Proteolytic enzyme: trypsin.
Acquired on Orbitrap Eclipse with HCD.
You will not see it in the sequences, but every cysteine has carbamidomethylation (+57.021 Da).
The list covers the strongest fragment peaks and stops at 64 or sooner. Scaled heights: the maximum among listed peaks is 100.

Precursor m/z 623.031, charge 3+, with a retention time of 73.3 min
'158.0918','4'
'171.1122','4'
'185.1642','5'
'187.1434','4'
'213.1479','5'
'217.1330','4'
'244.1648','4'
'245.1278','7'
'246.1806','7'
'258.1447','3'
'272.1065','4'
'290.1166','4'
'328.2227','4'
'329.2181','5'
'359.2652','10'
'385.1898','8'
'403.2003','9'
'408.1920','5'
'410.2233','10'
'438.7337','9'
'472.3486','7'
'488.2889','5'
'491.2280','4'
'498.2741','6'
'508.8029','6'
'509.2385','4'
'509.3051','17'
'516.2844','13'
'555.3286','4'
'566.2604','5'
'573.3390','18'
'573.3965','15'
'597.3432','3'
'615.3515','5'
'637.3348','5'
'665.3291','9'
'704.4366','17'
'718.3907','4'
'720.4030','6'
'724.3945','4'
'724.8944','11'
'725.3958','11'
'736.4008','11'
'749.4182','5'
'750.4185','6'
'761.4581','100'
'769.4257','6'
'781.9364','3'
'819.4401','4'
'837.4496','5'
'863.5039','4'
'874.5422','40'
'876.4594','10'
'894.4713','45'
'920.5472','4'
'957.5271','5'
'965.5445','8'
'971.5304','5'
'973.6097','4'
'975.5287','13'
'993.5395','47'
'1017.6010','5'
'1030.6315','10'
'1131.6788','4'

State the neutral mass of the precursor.
The value is 1866.071 Da, the product of (m/z − 1.00728) and 3.

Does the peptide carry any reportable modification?
None.

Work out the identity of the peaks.
246.1806 [y2 +VK], 359.2652 [y3 +L], 472.3486 [y4 +L], 573.3965 [y5 +T], 704.4366 [y6 +M], 761.4581 [y7 +G], 874.5422 [y8 +L], 973.6097 [y9 +V], 1030.6315 [y10 +G], 1131.6788 [y11 +T], 329.2181 [b3 +KSL], 573.3390 [b5 +PF], 736.4008 [b6 +Y], 837.4496 [b7 +T], 894.4713 [b8 +G], 993.5395 [b9 +V], 555.3286 [b5-H2O], 718.3907 [b6-H2O], 819.4401 [b7-H2O], 410.2233 [b7-H2O++], 876.4594 [b8-H2O], 438.7337 [b8-H2O++], 975.5287 [b9-H2O], 965.5445 [a9], 171.1122 [internal LG], 217.1330 [internal PF-CO], 245.1278 [internal PF], 258.1447 [internal TGV], 272.1065 [internal GMT-H2O], 290.1166 [internal GMT], 328.2227 [internal TLL], 403.2003 [internal LGMT], 408.1920 [internal PFY], 509.2385 [internal PFYT], 566.2604 [internal PFYTG], 665.3291 [internal PFYTGV]

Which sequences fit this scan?
- KSLPFYTGVLGMTLLVK [confident, 99%]

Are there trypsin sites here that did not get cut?
After K1; 1 in total.

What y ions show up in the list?
y2, y3, y4, y5, y6, y7, y8, y9, y10 and y11.

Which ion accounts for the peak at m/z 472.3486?
The ion at m/z 472.3486 is y4, corresponding to the last 4 residues (LLVK), charge 1+.